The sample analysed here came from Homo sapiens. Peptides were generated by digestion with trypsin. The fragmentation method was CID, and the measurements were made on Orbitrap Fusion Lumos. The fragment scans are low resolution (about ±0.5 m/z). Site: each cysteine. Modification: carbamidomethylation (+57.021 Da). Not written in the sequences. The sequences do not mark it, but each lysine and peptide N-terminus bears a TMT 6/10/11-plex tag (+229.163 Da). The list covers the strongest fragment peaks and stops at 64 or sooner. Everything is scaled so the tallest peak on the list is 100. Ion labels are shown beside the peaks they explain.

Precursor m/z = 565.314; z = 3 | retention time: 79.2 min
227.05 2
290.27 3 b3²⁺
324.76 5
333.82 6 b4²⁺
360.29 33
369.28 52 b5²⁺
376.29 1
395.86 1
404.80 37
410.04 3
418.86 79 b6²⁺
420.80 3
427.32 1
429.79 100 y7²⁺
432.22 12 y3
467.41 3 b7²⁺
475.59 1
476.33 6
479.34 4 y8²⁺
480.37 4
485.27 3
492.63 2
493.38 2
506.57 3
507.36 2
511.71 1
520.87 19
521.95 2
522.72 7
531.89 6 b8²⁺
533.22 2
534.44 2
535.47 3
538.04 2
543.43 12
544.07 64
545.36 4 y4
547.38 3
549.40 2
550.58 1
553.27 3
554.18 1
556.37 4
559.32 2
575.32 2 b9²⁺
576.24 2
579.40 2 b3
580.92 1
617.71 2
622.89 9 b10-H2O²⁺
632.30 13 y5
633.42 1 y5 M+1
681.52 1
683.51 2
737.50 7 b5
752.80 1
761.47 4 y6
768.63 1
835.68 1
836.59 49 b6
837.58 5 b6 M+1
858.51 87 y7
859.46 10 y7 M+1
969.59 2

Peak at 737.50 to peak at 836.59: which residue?
gap=99.09; residue=valine (V); residue mass=99.07

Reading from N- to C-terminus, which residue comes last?
R = arginine.

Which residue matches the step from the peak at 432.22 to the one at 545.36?
Difference 113.14, in line with leucine or isoleucine (L/I) (residue mass 113.08).

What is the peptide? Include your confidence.
LHVSAVPESLPCR
Estimated confidence: 0.99
Lower-ranked matches: none

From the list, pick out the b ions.
b3, b4, b5, b6, b7, b8 and b9.

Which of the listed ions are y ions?
y3, y4, y5, y6, y7 and y8.